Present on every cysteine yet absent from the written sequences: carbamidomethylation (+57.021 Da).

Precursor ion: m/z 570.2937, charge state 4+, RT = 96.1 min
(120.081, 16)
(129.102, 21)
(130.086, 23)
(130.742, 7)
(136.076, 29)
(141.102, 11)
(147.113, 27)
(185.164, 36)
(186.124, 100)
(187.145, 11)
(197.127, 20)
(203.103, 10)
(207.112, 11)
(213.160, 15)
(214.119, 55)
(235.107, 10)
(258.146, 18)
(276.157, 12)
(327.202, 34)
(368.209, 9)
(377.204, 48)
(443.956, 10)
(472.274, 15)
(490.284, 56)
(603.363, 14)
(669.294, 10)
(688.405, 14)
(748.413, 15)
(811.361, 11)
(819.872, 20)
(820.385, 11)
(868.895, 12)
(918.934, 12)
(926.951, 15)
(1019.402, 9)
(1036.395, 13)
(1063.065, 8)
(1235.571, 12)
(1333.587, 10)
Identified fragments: 129.102 [y1-H2O], 130.086 [y1-NH3], 136.076 [imm. Y], 147.113 [y1], 185.164 [int(VL-CO)], 186.124 [a2], 213.160 [int(VL)], 214.119 [b2], 258.146 [y2-H2O], 276.157 [y2], 327.202 [b3], 377.204 [y3], 472.274 [y4-H2O], 490.284 [y4], 603.363 [y5], 811.361 [y13-NH3(2+)], 819.872 [y13(2+)], 926.951 [y15(2+)]
ID: NVLVTLYERDEDNNLLTEK (confidence 0.99)
PTMs: none
Mass error: -1.4 ppm
Explained intensity: 70%
Bonds covered: 9 of 18
Organism: Homo sapiens
Order not shown by the fragments: N1-V2, T5-L6, Y7-N14

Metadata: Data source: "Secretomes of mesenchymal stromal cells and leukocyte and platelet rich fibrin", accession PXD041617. Taxonomy: Homo sapiens. The sample: material: L-PRF conditioned medium; extract: conditioned medium, 3 kDa ultrafiltration. The protease here was trypsin. Fragment spectra were generated by HCD and measured on LTQ Orbitrap Elite.